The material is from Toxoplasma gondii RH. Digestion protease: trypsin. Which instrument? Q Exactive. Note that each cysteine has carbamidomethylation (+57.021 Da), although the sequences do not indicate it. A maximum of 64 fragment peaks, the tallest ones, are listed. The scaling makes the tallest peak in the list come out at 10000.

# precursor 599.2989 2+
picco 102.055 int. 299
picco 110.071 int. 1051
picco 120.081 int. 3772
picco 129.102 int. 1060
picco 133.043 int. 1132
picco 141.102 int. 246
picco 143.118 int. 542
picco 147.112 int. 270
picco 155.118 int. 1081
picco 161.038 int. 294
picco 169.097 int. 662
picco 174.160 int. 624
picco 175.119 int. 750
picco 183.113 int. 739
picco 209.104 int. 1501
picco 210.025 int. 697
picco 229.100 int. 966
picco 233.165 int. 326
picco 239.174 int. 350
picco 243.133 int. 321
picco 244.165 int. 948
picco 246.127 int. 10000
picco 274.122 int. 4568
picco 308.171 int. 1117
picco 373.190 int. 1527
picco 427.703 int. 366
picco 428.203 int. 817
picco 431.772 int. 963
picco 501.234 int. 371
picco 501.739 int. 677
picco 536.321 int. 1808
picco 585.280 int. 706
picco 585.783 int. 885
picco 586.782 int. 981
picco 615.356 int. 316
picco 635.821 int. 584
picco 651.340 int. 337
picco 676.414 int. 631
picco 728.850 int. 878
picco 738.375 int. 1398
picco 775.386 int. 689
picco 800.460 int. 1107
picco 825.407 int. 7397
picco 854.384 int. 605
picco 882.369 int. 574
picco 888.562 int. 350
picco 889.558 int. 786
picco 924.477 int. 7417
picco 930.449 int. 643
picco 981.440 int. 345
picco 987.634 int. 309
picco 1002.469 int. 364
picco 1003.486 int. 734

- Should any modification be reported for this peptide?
  No, none.

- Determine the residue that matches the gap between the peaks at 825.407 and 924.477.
  Taking the difference yields 99.070, in agreement with valine (V), residue mass 99.068.

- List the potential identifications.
  CLVSSDLFTR
Est. probability: 99%
Close rivals: none

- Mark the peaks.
  175.119  y1
536.321  y4
651.340  y5
738.375  y6
825.407  y7
924.477  y8
274.122  b2
373.190  b3
133.043  a1
246.127  a2
120.081  imm. F
Further peaks fit a co-eluting peptide: AHVVLAAVLFR (2+), giving b2 209.104, b3 308.171, y6 676.414, y8 888.562, y9 987.634